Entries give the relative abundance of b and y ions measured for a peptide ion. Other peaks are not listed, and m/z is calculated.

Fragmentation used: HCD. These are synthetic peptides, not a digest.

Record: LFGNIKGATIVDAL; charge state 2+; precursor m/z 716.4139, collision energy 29
132.102  27 y1
203.139  54 y2
261.160  43 b2
318.166  21 y3
417.234  11 y4
432.224  18 b4
451.758  9 b9^2
508.300  18 b10^2
530.318  1 y5
545.308  27 b5
557.827  11 y11^2
557.835  11 b11^2
615.348  100 b12^2
631.366  1 y6
650.867  7 b13^2
673.403  10 b6
730.425  3 b7
759.425  1 y8
801.462  16 b8
887.520  10 y9
902.509  59 b9
1000.604  3 y10
1015.594  78 b10
1114.647  36 y11
1114.662  36 b11
1171.668  18 y12
1229.689  40 b12
1300.726  8 b13
1318.737  2 y13

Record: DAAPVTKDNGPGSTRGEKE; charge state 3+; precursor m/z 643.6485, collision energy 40
148.060  10 y1
187.071  100 b2
258.108  10 b3
276.155  9 y2
355.161  3 b4
403.704  1 y7^2
405.198  1 y3
432.215  1 y8^2
454.230  1 b5
462.219  3 y4
480.741  7 y9^2
509.252  5 y10^2
566.273  3 y11^2
605.789  2 b13^2
618.321  2 y5
623.787  4 y12^2
656.312  3 b14^2
687.834  11 y13^2
719.368  5 y6
734.363  1 b15^2
738.358  19 y14^2
787.892  7 y15^2
798.399  1 b8
806.400  6 y7
836.418  11 y16^2
863.422  11 y8
871.937  1 y17^2
960.474  16 y9
1017.496  15 y10
1131.539  15 y11
1246.566  12 y12
1374.661  1 y13

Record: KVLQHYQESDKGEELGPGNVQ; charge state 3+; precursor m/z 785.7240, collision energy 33
147.076  100 y1
228.171  3 b2
246.145  28 y2
341.255  4 b3
385.221  1 b6^2
449.251  3 b7^2
469.313  4 b4
513.772  2 b8^2
514.262  13 y5
557.288  4 b9^2
571.283  9 y6
606.372  16 b5
614.801  4 b10^2
678.849  3 b11^2
684.367  2 y7
707.360  6 b12^2
769.436  9 b6
771.881  8 b13^2
813.410  2 y8
836.402  11 b14^2
892.944  12 b15^2
897.494  5 b7
921.455  17 b16^2
942.453  4 y9
998.492  5 b18^2
1026.537  7 b8
1055.514  15 b19^2
1105.048  4 b20^2
1228.596  5 b10
1356.691  2 b11

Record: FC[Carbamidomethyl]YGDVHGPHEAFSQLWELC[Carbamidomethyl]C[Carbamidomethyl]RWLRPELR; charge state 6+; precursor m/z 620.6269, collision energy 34
175.119  16 y1
288.203  30 y2
308.106  26 b2
429.236  2 y9^3
433.845  7 b11^3
457.524  5 b12^3
482.580  3 y10^3
485.285  3 y7^2
514.298  6 y4
520.275  22 y11^3
563.289  35 y12^3
585.743  5 b10^2
625.315  100 y13^3
643.218  3 b5
650.264  8 b11^2
663.010  46 y14^3
685.783  14 b12^2
705.696  12 y15^3
723.366  8 y10^2
734.707  22 y16^3
759.317  5 b13^2
779.908  5 y11^2
783.730  10 y17^3
807.409  10 y18^3
850.423  9 y19^3
866.862  4 b15^2

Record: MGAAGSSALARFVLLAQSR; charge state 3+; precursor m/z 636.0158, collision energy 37
175.119  52 y1
189.069  58 b2
260.106  49 b3
262.151  7 y2
390.210  7 y3
461.247  9 y4
574.331  12 y5
637.391  7 y11^2
672.909  11 y12^2
687.415  17 y6
716.425  26 y13^2
759.941  45 y14^2
786.483  11 y7
788.452  100 y15^2
823.970  73 y16^2
859.489  35 y17^2
888.000  79 y18^2

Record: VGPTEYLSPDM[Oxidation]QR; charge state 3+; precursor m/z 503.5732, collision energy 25
157.097  100 b2
175.119  44 y1
331.650  21 y5^2
450.213  32 y3
484.240  18 b5
565.240  39 y4
628.285  22 y10^2
647.304  14 b6
662.293  25 y5
676.811  59 y11^2
705.322  85 y12^2
749.325  25 y6
862.409  17 y7
1025.472  17 y8

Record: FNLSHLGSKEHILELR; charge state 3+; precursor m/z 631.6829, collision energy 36
175.119  100 y1
262.119  100 b2
288.203  85 y2
390.740  17 y6^2
530.330  70 y4
591.336  54 y10^2
643.414  64 y5
647.878  55 y11^2
716.407  14 y12^2
759.923  48 y13^2
780.473  53 y6
909.515  32 y7
1181.664  58 y10

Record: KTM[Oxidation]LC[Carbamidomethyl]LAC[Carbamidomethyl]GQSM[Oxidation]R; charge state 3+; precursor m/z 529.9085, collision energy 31
175.119  29 y1
230.150  2 b2
322.154  4 y2
325.654  31 b5^2
377.185  4 b3
377.652  32 y6^2
382.196  8 b6^2
409.186  35 y3
413.171  6 y7^2
417.714  6 b7^2
490.269  23 b4
497.730  5 b8^2
537.245  20 y4
594.266  100 y5
650.300  86 b5
754.297  91 y6
763.384  70 b6
825.334  24 y7
834.421  42 b7
938.418  5 y8

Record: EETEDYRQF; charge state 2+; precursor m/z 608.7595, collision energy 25
166.086  15 y1
259.092  33 b2
294.145  9 y2
360.140  6 b3
429.193  3 y6^2
450.246  42 y3
462.191  7 b7^2
479.717  26 y7^2
489.183  1 b4
526.220  3 b8^2
544.238  1 y8^2
604.210  3 b5
613.309  61 y4
728.336  100 y5
857.379  50 y6
923.374  8 b7
958.427  92 y7
1051.433  3 b8
1087.469  2 y8

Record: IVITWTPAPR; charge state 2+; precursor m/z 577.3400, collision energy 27
175.119  1 y1
213.160  69 b2
272.172  3 y2
326.244  9 b3
343.209  1 y3
364.198  4 y6^2
414.722  2 y7^2
427.292  11 b4
440.262  42 y4
471.264  6 y8^2
541.309  41 y5
613.371  2 b5
714.419  2 b6
727.389  59 y6
828.436  84 y7
941.520  100 y8
1040.589  7 y9

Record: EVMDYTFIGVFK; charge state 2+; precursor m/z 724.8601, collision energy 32
147.113  19 y1
229.118  76 b2
294.181  62 y2
360.159  4 b3
393.250  13 y3
450.271  86 y4
475.186  6 b4
563.355  46 y5
710.424  58 y6
739.297  2 b6
811.471  100 y7
974.535  73 y8
1089.562  84 y9
1220.602  86 y10
1319.670  2 y11

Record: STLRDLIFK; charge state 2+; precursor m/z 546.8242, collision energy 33
147.113  100 y1
294.181  59 y2
407.265  12 y3
520.349  8 y4
573.299  20 b5
686.383  47 b6
799.467  88 b7
946.536  37 b8